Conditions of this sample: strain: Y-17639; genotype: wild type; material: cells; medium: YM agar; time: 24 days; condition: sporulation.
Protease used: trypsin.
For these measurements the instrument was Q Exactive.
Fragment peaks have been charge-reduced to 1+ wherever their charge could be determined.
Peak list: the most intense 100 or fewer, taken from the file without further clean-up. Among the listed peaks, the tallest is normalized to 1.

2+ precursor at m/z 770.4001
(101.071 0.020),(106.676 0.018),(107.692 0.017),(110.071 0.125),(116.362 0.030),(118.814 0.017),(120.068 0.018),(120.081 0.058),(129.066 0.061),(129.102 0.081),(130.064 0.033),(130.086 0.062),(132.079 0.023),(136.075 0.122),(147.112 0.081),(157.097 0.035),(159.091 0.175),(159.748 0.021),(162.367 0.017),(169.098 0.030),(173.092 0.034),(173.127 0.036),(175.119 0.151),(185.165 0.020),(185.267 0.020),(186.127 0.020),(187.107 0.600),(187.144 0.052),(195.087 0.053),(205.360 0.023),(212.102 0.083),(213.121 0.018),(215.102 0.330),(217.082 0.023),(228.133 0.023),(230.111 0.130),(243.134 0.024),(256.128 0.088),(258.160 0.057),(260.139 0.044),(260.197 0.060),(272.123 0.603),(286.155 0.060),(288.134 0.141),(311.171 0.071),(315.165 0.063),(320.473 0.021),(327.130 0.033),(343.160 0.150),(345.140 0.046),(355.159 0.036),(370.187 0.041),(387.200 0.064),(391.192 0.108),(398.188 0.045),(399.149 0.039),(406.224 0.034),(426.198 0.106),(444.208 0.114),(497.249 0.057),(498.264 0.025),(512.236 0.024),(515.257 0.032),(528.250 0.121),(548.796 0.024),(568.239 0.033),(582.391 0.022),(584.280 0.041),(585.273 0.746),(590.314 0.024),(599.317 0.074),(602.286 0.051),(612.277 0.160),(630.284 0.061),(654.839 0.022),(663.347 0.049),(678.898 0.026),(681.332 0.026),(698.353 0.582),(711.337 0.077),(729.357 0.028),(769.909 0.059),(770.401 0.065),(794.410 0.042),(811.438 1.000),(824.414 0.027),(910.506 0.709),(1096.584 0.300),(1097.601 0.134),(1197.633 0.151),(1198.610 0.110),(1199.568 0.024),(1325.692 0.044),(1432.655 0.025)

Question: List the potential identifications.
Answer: DVGATWVILGHSER - very strong, 99%

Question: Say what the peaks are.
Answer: 811.44 [y7], 585.27 [y5], 910.51 [y8], 272.12 [b3], 187.11 [a2], 698.35 [y6], 215.10 [b2], 1096.58 [y9], 159.09 [immonium W], 612.28 [b6-H2O], 175.12 [y1], 1197.63 [y10], 343.16 [b4], 288.13 [TW internal], 230.11 [GAT internal], 110.07 [immonium H], 528.25 [y4], 444.21 [b5], 391.19 [y3], 426.20 [b5-H2O], 212.10 [GAT-H2O internal], 129.10 [VG-CO internal], 711.34 [b7-H2O], 599.32 [y10++], 770.40 [precursor++], 387.20 [TWV internal], 315.17 [a4], 630.28 [b6], 129.07 [GA internal], 286.16 [WV internal], 258.16 [WV-CO internal], 195.09 [GH internal], 663.35 [y12++], 260.14 [TW-CO internal], 1325.69 [y12], 794.41 [y7-NH3], 157.10 [VG internal], 173.09 [AT internal], 406.22 [y7++], 568.24 [y5-NH3], 729.36 [b7], 681.33 [y6-NH3], 548.80 [y9++], 590.31 [y10-H2O++], 217.08 [SE internal], 228.13 [VGA internal], 654.84 [y12-NH3++], 101.07 [GA-CO internal]

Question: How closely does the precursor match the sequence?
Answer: Theory gives m/z 770.3993; the error is then +1.0 ppm.

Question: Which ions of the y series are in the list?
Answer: y1, y3, y4, y5, y6, y7, y8, y9, y10 and y12.